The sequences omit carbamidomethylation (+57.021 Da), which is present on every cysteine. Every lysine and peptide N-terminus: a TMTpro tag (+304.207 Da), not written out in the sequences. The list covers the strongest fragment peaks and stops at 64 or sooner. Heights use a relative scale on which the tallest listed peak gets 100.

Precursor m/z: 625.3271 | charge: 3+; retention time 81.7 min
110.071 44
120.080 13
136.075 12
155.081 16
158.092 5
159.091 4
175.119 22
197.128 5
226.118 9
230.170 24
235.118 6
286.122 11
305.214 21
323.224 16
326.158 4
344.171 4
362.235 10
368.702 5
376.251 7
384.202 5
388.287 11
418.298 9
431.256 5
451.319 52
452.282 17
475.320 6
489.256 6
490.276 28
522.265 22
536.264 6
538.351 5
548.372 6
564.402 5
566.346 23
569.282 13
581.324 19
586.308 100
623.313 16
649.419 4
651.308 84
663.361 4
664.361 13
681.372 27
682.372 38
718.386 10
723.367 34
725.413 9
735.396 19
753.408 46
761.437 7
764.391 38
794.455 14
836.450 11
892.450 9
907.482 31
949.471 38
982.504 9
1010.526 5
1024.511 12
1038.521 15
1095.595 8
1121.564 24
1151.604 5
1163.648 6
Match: FETAPGMIHPGAWR (99%)
Mods: only the fixed ones; Chemical formula: C80[13C]7H129N21[15N]2O21S; Calculated mass: 1872.9630 Da; Mass error: -1.9 ppm; Intensity explained: 52%; From protein: Isoform 5 of Ubiquitin-associated protein 2-like (Ubap2l, Q80X50-5); Organism: Mus musculus
Peak assignments:
110.071 44 imm(H)
120.080 13 imm(F)
136.075 12 ?
155.081 16 PG internal
158.092 5 y1-NH3
159.091 4 imm(W)
175.119 22 y1
197.128 5 ?
226.118 9 APG internal
230.170 24 ?
235.118 6 HP internal
286.122 11 PGM internal
305.214 21 tag ion
323.224 16 ?
326.158 4 ?
344.171 4 y2-NH3
362.235 10 ?
368.702 5 ?
376.251 7 ?
384.202 5 ?
388.287 11 ?
418.298 9 ?
431.256 5 ?
451.319 52 ?
452.282 17 b1
475.320 6 ?
489.256 6 y4
490.276 28 ?
522.265 22 ?
536.264 6 PGMIH internal
538.351 5 ?
548.372 6 ?
564.402 5 ?
566.346 23 ?
569.282 13 y5-NH3
581.324 19 b2
586.308 100 y5
623.313 16 ?
649.419 4 ?
651.308 84 ?
663.361 4 ?
664.361 13 b3-H2O
681.372 27 ?
682.372 38 b3
718.386 10 ?
723.367 34 y6
725.413 9 a4
735.396 19 b4-H2O
753.408 46 b4
761.437 7 ?
764.391 38 ?
794.455 14 ?
836.450 11 y7
892.450 9 ?
907.482 31 b6
949.471 38 ?
982.504 9 ?
1010.526 5 a7
1024.511 12 y9
1038.521 15 b7
1095.595 8 ?
1121.564 24 y10
1151.604 5 b8
1163.648 6 ?

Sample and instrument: The biological source of the sample is Mus musculus. The peptides come from proteins digested with trypsin. Run on Orbitrap Fusion Lumos.